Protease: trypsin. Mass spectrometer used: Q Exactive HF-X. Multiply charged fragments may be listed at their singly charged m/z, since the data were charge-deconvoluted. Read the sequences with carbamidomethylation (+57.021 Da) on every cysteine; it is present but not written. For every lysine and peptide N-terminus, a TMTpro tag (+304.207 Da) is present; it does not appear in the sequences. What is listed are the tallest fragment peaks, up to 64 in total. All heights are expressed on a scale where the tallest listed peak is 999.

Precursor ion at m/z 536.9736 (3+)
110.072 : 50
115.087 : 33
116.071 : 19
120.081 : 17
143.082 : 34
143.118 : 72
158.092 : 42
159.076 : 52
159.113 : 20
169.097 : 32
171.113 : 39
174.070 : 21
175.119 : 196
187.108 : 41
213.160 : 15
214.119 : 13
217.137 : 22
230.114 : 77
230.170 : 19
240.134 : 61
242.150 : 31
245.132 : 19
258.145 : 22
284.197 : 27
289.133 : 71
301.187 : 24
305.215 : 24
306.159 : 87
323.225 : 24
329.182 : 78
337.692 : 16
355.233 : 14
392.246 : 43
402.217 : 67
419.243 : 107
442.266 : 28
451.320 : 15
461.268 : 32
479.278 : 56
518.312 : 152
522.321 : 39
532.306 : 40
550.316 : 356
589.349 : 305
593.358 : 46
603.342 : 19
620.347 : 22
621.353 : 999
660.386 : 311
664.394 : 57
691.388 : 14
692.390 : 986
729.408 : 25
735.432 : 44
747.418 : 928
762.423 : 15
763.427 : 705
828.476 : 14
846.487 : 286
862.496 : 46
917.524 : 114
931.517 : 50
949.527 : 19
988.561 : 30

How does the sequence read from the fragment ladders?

A precursor at m/z 536.9736 with charge 3+ means a neutral mass of 1607.899 Da.

y series (read from the C-terminus; start 19.018, water plus a proton):
y1 175.119: +156.101 = R
y2 306.159: +131.040 = M
y3 419.243: +113.084 = L/I
y4 518.312: +99.069 = V
y5 589.349: +71.037 = A
y6 660.386: +71.037 = A
y7 747.418: +87.032 = S
y8 846.487: +99.069 = V
y9 917.524: +71.037 = A
y10 988.561: +71.037 = A
Step from the last y ion to MH+: 620.35 = possibly C(+57.02) + R, after taking off the terminal +304.21

b-ion series, N-terminus onward, starting at 1.007 (a proton):
b1 392.246: +391.239 = S with the terminal +304.21
b2 479.278: +87.032 = S
b3 550.316: +71.038 = A
b4 621.353: +71.037 = A
b5 692.390: +71.037 = A
b6 763.427: +71.037 = A
b7 862.496: +99.069 = V
b8 949.527: +87.031 = S

The peptide comes out as SSAAAAVSAAVLMR, calculated mass 1607.899 Da. These steps cannot tell L from I.

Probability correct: 99%
Peak identities: int AA-CO 115.087, int AA 143.082, int AV-CO 143.118, y1-NH3 158.092, int SA 159.076, int VS-CO 159.113, int VS-H2O 169.097, int AV 171.113, y1 175.119, int VS 187.108, int VL 213.160, int AAA 214.119, int LM-CO 217.137, int SAA 230.114, int AVS-H2O 240.134, int AAV 242.150, int LM 245.132, int AVS 258.145, int AVL 284.197, y2-NH3 289.133, tag ion 305.215, y2 306.159, int AAVS 329.182, int AAVL 355.233, b1 392.246, y3-NH3 402.217, y3 419.243, b2-H2O 461.268, b2 479.278, y4 518.312, a3 522.321, b3-H2O 532.306, b3 550.316, y5 589.349, a4 593.358, b4-H2O 603.342, b4 621.353, y6 660.386, a5 664.394, b5 692.390, y7-H2O 729.408, a6 735.432, y7 747.418, b6 763.427, y8-H2O 828.476, y8 846.487, b7 862.496, y9 917.524, b8-H2O 931.517, b8 949.527, y10 988.561